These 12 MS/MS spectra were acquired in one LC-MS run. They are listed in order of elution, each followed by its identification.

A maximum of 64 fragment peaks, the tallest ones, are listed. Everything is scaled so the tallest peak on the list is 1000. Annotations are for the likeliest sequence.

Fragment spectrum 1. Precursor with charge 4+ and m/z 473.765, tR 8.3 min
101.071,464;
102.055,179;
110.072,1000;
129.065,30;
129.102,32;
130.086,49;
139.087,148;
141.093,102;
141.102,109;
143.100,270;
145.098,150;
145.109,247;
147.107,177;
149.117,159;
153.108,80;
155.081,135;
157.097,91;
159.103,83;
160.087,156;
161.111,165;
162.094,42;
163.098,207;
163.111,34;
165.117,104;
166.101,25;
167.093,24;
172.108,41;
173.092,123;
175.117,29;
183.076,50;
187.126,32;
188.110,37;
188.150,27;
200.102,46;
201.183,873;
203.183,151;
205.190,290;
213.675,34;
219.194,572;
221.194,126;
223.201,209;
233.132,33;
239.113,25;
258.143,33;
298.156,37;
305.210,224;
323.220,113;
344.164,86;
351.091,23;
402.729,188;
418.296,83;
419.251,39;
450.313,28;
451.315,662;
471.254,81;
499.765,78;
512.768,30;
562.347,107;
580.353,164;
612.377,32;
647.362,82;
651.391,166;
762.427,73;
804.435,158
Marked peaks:
m/z 451.315: y1
m/z 580.353: y2
m/z 651.391: y3
m/z 418.296: b1
m/z 804.435: b4
m/z 402.729: b4++
m/z 471.254: b5++
m/z 562.347: y2-H2O
m/z 762.427: y4-NH3
m/z 512.768: b6-H2O++
m/z 101.071: imm(Q)
m/z 102.055: imm(E)
m/z 110.072: imm(H)
m/z 305.210: intact tag
Sequence: [iTRAQ8plex]-LRDDHTAQAEK[iTRAQ8plex]
Confidence: 0.99
PTMs: an iTRAQ 8-plex tag on the N-terminus and an iTRAQ 8-plex tag on K11; Explained intensity: 38%; Protein's organism: Acanthochromis polyacanthus; Neutral mass: 1891.031 Da

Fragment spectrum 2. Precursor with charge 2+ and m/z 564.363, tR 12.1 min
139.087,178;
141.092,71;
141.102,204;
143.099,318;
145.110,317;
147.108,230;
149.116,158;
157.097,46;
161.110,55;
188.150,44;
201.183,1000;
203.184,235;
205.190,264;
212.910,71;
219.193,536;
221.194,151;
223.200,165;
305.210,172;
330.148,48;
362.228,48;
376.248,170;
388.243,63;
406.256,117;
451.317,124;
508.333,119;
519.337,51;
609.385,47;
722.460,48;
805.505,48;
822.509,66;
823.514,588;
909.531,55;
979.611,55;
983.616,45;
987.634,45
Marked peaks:
m/z 609.385: y5
m/z 722.460: y6
m/z 406.256: b1
m/z 519.337: b2
m/z 305.210: intact tag
Sequence: [iTRAQ8plex]-TLLALHR
Confidence: 0.85
PTMs: an iTRAQ 8-plex tag on the N-terminus; Explained intensity: 7%; Protein's organism: Acanthochromis polyacanthus; Neutral mass: 1126.711 Da

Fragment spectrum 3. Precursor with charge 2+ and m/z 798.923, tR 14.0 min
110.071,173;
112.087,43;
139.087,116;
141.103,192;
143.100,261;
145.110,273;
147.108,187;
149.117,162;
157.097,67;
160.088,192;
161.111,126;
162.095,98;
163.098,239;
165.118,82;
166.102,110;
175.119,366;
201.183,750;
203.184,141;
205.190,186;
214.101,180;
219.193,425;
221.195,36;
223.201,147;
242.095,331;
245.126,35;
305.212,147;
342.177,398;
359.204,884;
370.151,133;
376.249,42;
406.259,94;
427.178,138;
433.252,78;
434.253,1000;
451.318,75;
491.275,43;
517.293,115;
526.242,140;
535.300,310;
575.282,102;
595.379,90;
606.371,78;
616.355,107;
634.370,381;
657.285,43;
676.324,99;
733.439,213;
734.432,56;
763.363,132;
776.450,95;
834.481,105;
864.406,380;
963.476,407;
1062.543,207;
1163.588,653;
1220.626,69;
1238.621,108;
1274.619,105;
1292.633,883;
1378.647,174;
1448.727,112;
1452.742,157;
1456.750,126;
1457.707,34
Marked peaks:
m/z 175.119: y1
m/z 359.204: y3
m/z 575.282: y5
m/z 676.324: y6
m/z 763.363: y7
m/z 864.406: y8
m/z 963.476: y9
m/z 1062.543: y10
m/z 1163.588: y11
m/z 434.253: b1
m/z 535.300: b2
m/z 634.370: b3
m/z 733.439: b4
m/z 834.481: b5
m/z 245.126: y2-NH3
m/z 342.177: y3-NH3
m/z 517.293: b2-H2O
m/z 616.355: b3-H2O
m/z 1220.626: b9-H2O
m/z 406.259: a1
m/z 606.371: a3
m/z 112.087: imm(R-NH3)
m/z 305.212: intact tag
Sequence: [iTRAQ8plex]-ETVVTSTSEPSR
Confidence: 0.99
PTMs: an iTRAQ 8-plex tag on the N-terminus; Explained intensity: 47%; Neutral mass: 1595.831 Da

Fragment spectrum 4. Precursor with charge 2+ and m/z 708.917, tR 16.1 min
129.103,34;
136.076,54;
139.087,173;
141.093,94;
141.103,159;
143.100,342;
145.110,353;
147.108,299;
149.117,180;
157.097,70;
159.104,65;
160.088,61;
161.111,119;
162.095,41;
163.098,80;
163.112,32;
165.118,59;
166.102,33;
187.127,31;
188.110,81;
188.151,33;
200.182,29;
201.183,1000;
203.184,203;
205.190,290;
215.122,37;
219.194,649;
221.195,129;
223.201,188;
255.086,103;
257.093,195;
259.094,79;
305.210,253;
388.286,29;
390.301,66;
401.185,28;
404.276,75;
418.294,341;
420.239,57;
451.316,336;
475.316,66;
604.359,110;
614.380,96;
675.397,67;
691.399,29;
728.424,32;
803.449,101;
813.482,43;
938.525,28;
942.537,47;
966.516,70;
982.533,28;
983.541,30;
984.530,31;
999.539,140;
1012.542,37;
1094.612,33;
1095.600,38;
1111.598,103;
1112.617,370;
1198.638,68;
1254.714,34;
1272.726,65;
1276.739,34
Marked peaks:
m/z 451.316: y1
m/z 614.380: y2
m/z 813.482: y4
m/z 999.539: y6
m/z 418.294: b1
m/z 475.316: b2
m/z 604.359: b3
m/z 675.397: b4
m/z 803.449: b5
m/z 966.516: b6
m/z 390.301: a1
m/z 938.525: a6
m/z 136.076: imm(Y)
m/z 305.210: intact tag
Sequence: [iTRAQ8plex]-IGEAQYK[iTRAQ8plex]
Confidence: 0.99
PTMs: an iTRAQ 8-plex tag on the N-terminus and an iTRAQ 8-plex tag on K7; Explained intensity: 22%; Protein's organism: Acanthochromis polyacanthus; Neutral mass: 1415.819 Da

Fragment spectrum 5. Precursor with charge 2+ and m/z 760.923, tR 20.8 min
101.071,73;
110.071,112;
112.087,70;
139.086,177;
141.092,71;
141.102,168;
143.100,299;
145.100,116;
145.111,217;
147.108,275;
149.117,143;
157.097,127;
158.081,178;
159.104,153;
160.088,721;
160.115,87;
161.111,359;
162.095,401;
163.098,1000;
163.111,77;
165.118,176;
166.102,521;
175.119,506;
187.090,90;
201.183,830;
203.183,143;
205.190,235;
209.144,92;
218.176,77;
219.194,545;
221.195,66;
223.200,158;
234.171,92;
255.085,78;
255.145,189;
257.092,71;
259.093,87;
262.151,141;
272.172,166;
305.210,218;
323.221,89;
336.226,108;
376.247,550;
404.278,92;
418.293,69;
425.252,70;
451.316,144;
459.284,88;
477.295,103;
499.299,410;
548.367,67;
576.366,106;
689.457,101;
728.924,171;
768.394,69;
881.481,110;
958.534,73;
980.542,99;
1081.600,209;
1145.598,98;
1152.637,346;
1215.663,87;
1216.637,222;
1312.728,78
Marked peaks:
m/z 175.119: y1
m/z 272.172: y2
m/z 499.299: y4
m/z 1145.598: y10
m/z 376.247: b1
m/z 477.295: b2
m/z 576.366: b3
m/z 255.145: y2-NH3
m/z 768.394: y7-CH4SO
m/z 881.481: y8-CH4SO
m/z 1081.600: y10-CH4SO
m/z 459.284: b2-H2O
m/z 548.367: a3
m/z 728.924: precursor-CH4SO++
m/z 101.071: imm(Q)
m/z 112.087: imm(R-NH3)
m/z 305.210: intact tag
Sequence: [iTRAQ8plex]-ATVLAM[Oxidation]DQVPR
Confidence: 0.99
PTMs: an iTRAQ 8-plex tag on the N-terminus and oxidation on M6; Explained intensity: 25%; Protein's organism: Acanthochromis polyacanthus; Neutral mass: 1519.831 Da

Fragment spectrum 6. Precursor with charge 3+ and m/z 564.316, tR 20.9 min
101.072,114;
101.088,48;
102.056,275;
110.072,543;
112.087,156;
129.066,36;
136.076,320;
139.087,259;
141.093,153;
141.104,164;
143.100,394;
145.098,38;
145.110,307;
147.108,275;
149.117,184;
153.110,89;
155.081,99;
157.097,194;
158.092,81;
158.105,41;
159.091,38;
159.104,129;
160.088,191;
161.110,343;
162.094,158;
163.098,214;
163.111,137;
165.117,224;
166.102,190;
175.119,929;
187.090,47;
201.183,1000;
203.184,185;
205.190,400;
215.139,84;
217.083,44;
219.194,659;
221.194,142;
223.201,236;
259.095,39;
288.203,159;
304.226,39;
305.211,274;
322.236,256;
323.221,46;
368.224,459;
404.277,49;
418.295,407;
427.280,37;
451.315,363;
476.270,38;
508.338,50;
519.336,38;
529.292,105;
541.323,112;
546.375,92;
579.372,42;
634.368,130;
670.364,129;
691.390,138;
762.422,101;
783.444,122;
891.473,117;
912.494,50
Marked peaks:
m/z 175.119: y1
m/z 529.292: y9++
m/z 418.295: b1
m/z 519.336: b2
m/z 634.368: b3
m/z 691.390: b4
m/z 762.422: b5
m/z 891.473: b6
m/z 158.092: y1-NH3
m/z 427.280: y3-NH3
m/z 541.323: y4-NH3
m/z 670.364: y5-NH3
m/z 783.444: y6-NH3
m/z 912.494: y7-NH3
m/z 102.056: imm(E)
m/z 112.087: imm(R-NH3)
m/z 305.211: intact tag
Sequence: [iTRAQ8plex]-LTDGAELENLRR
Confidence: 0.99
PTMs: an iTRAQ 8-plex tag on the N-terminus; Explained intensity: 26%; Neutral mass: 1689.926 Da

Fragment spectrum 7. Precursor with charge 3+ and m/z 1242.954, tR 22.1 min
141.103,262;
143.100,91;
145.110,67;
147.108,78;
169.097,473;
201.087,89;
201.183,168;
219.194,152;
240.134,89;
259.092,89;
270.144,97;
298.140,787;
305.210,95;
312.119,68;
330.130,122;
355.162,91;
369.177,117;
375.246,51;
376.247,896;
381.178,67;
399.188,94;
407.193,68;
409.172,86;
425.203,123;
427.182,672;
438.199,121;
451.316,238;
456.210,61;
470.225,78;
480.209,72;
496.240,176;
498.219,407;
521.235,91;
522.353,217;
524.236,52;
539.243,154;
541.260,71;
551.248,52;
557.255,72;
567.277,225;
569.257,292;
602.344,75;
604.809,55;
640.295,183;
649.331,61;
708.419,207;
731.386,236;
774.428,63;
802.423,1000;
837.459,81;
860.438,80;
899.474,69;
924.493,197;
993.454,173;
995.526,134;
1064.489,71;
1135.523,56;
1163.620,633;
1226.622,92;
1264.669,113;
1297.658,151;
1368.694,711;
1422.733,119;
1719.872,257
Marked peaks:
m/z 451.316: y1
m/z 522.353: y2
m/z 708.419: y4
m/z 837.459: y5
m/z 924.493: y6
m/z 995.526: y7
m/z 1163.620: y9
m/z 1264.669: y10
m/z 1422.733: y12
m/z 1719.872: y15
m/z 860.438: y15++
m/z 376.247: b1
m/z 602.344: b3
m/z 731.386: b4
m/z 802.423: b5
m/z 899.474: b6
m/z 1226.622: b9
m/z 1297.658: b10
m/z 1368.694: b11
m/z 774.428: a5
m/z 141.103: internal-AP-CO
m/z 169.097: internal-AP
m/z 201.087: internal-EA
m/z 240.134: internal-AAP
m/z 259.092: internal-EE
m/z 270.144: internal-TPA
m/z 298.140: internal-EAP
m/z 312.119: internal-EEA-H2O
m/z 330.130: internal-EEA
m/z 355.162: internal-PAEG
m/z 369.177: internal-EAAP
m/z 399.188: internal-PTEA
m/z 425.203: internal-PPTE
m/z 427.182: internal-PEEA
m/z 456.210: internal-PAEGT
m/z 470.225: internal-PTEAA
m/z 496.240: internal-PPTEA
m/z 498.219: internal-PAEEA
m/z 524.236: internal-PEEAP
m/z 557.255: internal-PAEGTT
m/z 567.277: internal-PPTEAA
m/z 569.257: internal-PAEEAA
m/z 305.210: intact tag
Sequence: [iTRAQ8plex]-APEEAPPTEAAPAEEAAAPAEGTTPAASEGEAK[iTRAQ8plex]
Confidence: 0.99
PTMs: an iTRAQ 8-plex tag on the N-terminus and an iTRAQ 8-plex tag on K33; Explained intensity: 84%; Protein's organism: Acanthochromis polyacanthus; Neutral mass: 3725.840 Da

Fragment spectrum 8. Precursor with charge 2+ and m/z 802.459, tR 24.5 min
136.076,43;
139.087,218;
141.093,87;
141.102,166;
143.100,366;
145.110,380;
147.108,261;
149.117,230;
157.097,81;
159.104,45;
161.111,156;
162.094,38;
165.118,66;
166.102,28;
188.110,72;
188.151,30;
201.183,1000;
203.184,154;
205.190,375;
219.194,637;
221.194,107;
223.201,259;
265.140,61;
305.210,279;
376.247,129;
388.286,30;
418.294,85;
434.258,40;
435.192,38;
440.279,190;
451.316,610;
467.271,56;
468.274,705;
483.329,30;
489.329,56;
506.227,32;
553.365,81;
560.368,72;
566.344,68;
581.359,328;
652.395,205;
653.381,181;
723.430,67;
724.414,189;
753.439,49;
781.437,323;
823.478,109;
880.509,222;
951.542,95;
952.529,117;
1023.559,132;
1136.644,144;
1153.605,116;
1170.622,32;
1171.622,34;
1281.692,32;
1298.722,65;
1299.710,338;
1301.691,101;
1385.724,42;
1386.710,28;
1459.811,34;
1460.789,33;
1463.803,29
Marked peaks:
m/z 451.316: y1
m/z 566.344: y2
m/z 653.381: y3
m/z 724.414: y4
m/z 823.478: y5
m/z 952.529: y6
m/z 1023.559: y7
m/z 1136.644: y8
m/z 468.274: b1
m/z 581.359: b2
m/z 652.395: b3
m/z 781.437: b4
m/z 880.509: b5
m/z 951.542: b6
m/z 1153.605: b8
m/z 440.279: a1
m/z 553.365: a2
m/z 753.439: a4
m/z 136.076: imm(Y)
m/z 305.210: intact tag
Sequence: [iTRAQ8plex]-YLAEVASDK[iTRAQ8plex]
Confidence: 0.99
PTMs: an iTRAQ 8-plex tag on the N-terminus and an iTRAQ 8-plex tag on K9; Explained intensity: 40%; Protein's organism: Acanthochromis polyacanthus; Neutral mass: 1602.903 Da

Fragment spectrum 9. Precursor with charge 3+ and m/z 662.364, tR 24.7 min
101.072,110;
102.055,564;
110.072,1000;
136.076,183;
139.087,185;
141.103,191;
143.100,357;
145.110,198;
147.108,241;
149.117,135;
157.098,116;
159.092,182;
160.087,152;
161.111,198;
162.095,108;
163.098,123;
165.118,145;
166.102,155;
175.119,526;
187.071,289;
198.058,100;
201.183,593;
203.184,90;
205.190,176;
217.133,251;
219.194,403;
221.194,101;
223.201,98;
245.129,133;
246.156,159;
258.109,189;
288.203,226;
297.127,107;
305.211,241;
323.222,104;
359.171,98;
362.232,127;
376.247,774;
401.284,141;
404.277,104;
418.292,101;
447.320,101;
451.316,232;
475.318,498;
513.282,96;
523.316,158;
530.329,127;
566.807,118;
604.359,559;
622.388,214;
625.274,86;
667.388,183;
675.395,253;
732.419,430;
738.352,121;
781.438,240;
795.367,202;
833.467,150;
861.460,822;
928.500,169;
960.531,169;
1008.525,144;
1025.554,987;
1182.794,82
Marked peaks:
m/z 175.119: y1
m/z 288.203: y2
m/z 401.284: y3
m/z 530.329: y4
m/z 667.388: y5
m/z 781.438: y6
m/z 928.500: y7
m/z 1025.554: y8
m/z 513.282: y8++
m/z 376.247: b1
m/z 475.318: b2
m/z 604.359: b3
m/z 675.395: b4
m/z 732.419: b5
m/z 861.460: b6
m/z 960.531: b7
m/z 1008.525: y8-NH3
m/z 447.320: a2
m/z 833.467: a6
m/z 187.071: internal-GE
m/z 217.133: internal-PF-CO
m/z 245.129: internal-PF
m/z 258.109: internal-EAG
m/z 359.171: internal-PFN
m/z 625.274: internal-PFNHE
m/z 738.352: internal-PFNHEI
m/z 102.055: imm(E)
m/z 110.072: imm(H)
m/z 305.211: intact tag
Sequence: [iTRAQ8plex]-AVEAGEVPFNHEILR
Confidence: 0.99
PTMs: an iTRAQ 8-plex tag on the N-terminus; Explained intensity: 61%; Protein's organism: Acanthochromis polyacanthus; Neutral mass: 1984.070 Da

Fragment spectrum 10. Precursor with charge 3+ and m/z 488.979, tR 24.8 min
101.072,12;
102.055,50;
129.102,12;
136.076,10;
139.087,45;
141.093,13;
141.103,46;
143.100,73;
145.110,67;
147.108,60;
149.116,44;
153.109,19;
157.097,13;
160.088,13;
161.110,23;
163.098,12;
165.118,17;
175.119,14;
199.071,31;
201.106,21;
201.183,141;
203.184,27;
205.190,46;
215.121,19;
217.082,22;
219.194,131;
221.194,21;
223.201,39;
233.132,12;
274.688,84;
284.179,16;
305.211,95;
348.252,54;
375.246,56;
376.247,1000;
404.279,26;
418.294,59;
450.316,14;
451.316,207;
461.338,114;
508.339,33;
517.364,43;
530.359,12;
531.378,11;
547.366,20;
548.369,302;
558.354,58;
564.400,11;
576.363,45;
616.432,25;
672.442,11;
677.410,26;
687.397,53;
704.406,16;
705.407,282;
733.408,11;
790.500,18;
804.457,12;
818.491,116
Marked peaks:
m/z 451.316: y1
m/z 548.369: y2
m/z 274.688: y2++
m/z 376.247: b1
m/z 576.363: b3
m/z 705.407: b4
m/z 818.491: b5
m/z 530.359: y2-H2O
m/z 558.354: b3-H2O
m/z 687.397: b4-H2O
m/z 348.252: a1
m/z 461.338: a2
m/z 677.410: a4
m/z 199.071: internal-SE-H2O
m/z 217.082: internal-SE
m/z 102.055: imm(E)
m/z 305.211: intact tag
Sequence: [iTRAQ8plex]-AISELVPK[iTRAQ8plex]
Confidence: 0.99
PTMs: an iTRAQ 8-plex tag on the N-terminus and an iTRAQ 8-plex tag on K8; Explained intensity: 66%; Protein's organism: Acanthochromis polyacanthus; Neutral mass: 1463.915 Da

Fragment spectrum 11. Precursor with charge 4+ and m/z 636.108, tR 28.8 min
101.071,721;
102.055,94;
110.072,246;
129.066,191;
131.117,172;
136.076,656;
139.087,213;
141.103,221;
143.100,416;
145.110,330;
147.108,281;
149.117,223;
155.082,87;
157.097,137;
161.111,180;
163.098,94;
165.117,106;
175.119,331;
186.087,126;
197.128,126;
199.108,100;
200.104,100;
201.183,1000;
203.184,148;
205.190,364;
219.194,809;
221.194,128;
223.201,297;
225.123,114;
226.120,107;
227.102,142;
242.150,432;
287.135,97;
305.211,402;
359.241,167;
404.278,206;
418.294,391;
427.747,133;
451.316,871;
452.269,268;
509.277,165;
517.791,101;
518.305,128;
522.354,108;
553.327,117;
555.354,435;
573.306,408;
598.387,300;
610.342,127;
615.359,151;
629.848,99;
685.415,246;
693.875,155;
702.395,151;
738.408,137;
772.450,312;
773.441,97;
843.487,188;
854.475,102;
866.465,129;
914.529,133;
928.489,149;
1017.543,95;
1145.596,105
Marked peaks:
m/z 451.316: y1
m/z 598.387: y2
m/z 685.415: y3
m/z 772.450: y4
m/z 843.487: y5
m/z 914.529: y6
m/z 418.294: b1
m/z 555.354: b2
m/z 854.475: b5
m/z 427.747: b5++
m/z 1017.543: b6
m/z 509.277: b6++
m/z 1145.596: b7
m/z 573.306: b7++
m/z 629.848: b8++
m/z 693.875: b9++
m/z 101.071: imm(Q)
m/z 110.072: imm(H)
m/z 136.076: imm(Y)
m/z 305.211: intact tag
Sequence: [iTRAQ8plex]-IHPMAYQLQLQAASSFK[iTRAQ8plex]
Confidence: 0.99
PTMs: an iTRAQ 8-plex tag on the N-terminus and an iTRAQ 8-plex tag on K17; Explained intensity: 40%; Neutral mass: 2540.403 Da

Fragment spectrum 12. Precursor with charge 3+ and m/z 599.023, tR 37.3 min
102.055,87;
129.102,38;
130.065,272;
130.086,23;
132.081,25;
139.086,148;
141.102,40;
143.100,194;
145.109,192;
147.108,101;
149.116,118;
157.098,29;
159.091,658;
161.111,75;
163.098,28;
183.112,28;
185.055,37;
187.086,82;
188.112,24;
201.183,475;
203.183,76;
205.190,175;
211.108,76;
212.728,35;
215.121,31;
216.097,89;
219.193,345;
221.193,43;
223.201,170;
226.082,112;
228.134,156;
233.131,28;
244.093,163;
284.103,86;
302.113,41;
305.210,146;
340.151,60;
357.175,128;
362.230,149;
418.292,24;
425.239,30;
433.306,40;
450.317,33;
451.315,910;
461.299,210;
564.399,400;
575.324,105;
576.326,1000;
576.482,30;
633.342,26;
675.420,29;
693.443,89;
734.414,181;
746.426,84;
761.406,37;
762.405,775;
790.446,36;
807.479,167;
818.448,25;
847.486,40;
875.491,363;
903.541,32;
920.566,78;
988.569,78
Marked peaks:
m/z 451.315: y1
m/z 564.399: y2
m/z 693.443: y3
m/z 807.479: y4
m/z 920.566: y5
m/z 362.230: b1
m/z 461.299: b2
m/z 576.326: b3
m/z 762.405: b4
m/z 875.491: b5
m/z 988.569: b6
m/z 903.541: y5-NH3
m/z 433.306: a2
m/z 734.414: a4
m/z 216.097: internal-NE-CO
m/z 226.082: internal-NE-H2O
m/z 228.134: internal-LN
m/z 244.093: internal-NE
m/z 302.113: internal-DW
m/z 357.175: internal-LNE
m/z 102.055: imm(E)
m/z 159.091: imm(W)
m/z 305.210: intact tag
Sequence: [iTRAQ8plex]-GVDWILNEIK[iTRAQ8plex]
Confidence: 0.99
PTMs: an iTRAQ 8-plex tag on the N-terminus and an iTRAQ 8-plex tag on K10; Explained intensity: 63%; Protein's organism: Acanthochromis polyacanthus; Neutral mass: 1794.047 Da

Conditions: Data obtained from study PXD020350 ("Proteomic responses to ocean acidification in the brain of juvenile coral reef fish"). Source species: Acanthochromis polyacanthus. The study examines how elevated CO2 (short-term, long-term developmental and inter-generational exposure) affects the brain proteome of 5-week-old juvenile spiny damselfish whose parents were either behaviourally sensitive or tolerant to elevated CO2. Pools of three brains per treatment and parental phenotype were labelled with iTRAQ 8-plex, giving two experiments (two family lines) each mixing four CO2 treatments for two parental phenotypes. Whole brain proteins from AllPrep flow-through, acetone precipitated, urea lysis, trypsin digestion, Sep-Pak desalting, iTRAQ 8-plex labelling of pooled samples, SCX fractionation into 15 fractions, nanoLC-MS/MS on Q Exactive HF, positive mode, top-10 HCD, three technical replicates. Sample details: material: whole brain; time: juvenile, 5 weeks old; extract: protein, tryptic peptides, SCX fractionated; mixed channels: control and elevated CO2 (short-term, long-term, inter-generational) for sensitive and tolerant parental phenotypes. The proteins were cleaved with trypsin. MS used: Q Exactive HF.